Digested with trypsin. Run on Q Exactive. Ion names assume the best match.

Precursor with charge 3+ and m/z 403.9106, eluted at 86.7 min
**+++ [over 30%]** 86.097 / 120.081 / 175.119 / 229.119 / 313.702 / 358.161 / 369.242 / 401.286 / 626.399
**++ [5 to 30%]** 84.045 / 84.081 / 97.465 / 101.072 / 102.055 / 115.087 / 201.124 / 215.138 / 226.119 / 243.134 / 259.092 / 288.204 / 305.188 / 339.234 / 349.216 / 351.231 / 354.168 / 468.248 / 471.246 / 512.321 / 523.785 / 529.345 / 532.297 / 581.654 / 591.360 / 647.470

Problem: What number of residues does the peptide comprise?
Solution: 10 residues in total.

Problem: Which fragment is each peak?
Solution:
ion	m/z
y1	175.119
y2	288.204
y3	401.286
y4	529.345
y5	626.399
y5++	313.702
b2	229.119
b3	358.161
b4	471.246
y4-NH3	512.321
y5-NH3++	305.188
a2	201.124
EL-CO internal	215.138
PQ internal	226.119
EL internal	243.134
EE internal	259.092
immonium E-H2O	84.045
immonium L/I	86.097
immonium Q	101.072
immonium E	102.055

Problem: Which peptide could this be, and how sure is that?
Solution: VEELLPQLIR (confidence 0.99)